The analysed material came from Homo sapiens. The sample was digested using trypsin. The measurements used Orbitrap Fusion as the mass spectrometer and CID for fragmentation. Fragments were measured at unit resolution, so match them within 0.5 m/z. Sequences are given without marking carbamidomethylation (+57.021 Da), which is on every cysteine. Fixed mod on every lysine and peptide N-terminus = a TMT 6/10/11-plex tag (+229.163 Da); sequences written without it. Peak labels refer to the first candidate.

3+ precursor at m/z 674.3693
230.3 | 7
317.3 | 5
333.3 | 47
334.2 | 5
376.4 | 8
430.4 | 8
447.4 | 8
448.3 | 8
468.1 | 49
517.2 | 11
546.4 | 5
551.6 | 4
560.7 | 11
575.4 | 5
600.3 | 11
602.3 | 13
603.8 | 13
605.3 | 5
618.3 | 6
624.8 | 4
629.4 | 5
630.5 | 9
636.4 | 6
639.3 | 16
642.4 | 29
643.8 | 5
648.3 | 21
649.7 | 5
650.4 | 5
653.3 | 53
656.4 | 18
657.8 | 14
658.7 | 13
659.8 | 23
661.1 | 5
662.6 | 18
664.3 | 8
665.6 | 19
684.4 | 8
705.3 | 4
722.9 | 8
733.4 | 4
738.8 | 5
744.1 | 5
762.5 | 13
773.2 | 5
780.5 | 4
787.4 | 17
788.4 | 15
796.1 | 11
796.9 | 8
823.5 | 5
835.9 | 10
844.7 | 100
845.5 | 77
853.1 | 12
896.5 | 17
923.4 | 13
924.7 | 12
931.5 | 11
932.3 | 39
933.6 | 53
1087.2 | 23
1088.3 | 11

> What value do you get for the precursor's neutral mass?
From (m/z − 1.00728) × 3 we get 2020.086 Da.

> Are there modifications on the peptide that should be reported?
Negative.

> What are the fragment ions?
b1 317.3, y3 333.3, y4 448.3, y6^2 468.1, b4-H2O 600.3, b4 618.3, y9^2 630.5, b5 705.3, b10^2 722.9, b6 762.5, b11^2 or y13-H2O^2 787.4, y14^2 853.1

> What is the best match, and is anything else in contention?
SISTSGPLDKEDTGR [confident, 99%]

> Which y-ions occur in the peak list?
y3, y4, y6, y9 and y14.

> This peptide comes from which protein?
C-myc promoter-binding protein (DENND4A, Q7Z401), residues 1587 to 1601.

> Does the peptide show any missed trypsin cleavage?
The count is 1, after K10.